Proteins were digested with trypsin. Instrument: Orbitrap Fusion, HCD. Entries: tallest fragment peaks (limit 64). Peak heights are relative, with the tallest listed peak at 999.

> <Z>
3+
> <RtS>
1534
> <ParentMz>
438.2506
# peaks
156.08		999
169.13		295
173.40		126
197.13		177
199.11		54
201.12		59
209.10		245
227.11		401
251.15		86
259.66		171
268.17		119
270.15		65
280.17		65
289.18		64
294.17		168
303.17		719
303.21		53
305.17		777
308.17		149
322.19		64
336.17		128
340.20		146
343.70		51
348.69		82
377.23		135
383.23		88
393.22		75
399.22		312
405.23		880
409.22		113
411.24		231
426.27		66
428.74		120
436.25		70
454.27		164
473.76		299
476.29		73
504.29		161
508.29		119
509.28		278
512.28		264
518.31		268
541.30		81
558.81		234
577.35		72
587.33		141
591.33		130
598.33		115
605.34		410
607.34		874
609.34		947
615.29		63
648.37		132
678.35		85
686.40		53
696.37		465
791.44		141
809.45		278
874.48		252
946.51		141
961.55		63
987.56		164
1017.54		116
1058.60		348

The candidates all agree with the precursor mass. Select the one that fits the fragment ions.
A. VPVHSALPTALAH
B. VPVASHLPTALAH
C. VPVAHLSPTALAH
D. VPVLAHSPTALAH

Pick C, VPVAHLSPTALAH.

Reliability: very strong
Peak labels:
mz,ion
156.08,y1
227.11,y2
340.20,y3
411.24,y4
512.28,y5
609.34,y6
305.17,y6(2+)
696.37,y7
348.69,y7(2+)
809.45,y8
405.23,y8(2+)
946.51,y9
473.76,y9(2+)
1017.54,y10
509.28,y10(2+)
558.81,y11(2+)
607.34,y12(2+)
197.13,b2
504.29,b5
209.10,y2-H2O
322.19,y3-H2O
591.33,y6-H2O
678.35,y7-H2O
791.44,y8-H2O
598.33,y12-H2O(2+)
686.40,b7-H2O
343.70,b7-H2O(2+)
169.13,a2
199.11,internal-PT
201.12,internal-LS
251.15,internal-HL
268.17,internal-PVA
270.15,internal-PTA
308.17,internal-VAH
383.23,internal-PTAL
399.22,internal-LSPT
409.22,internal-AHLS
454.27,internal-PTALA
518.31,internal-PVAHL
605.34,internal-PVAHLS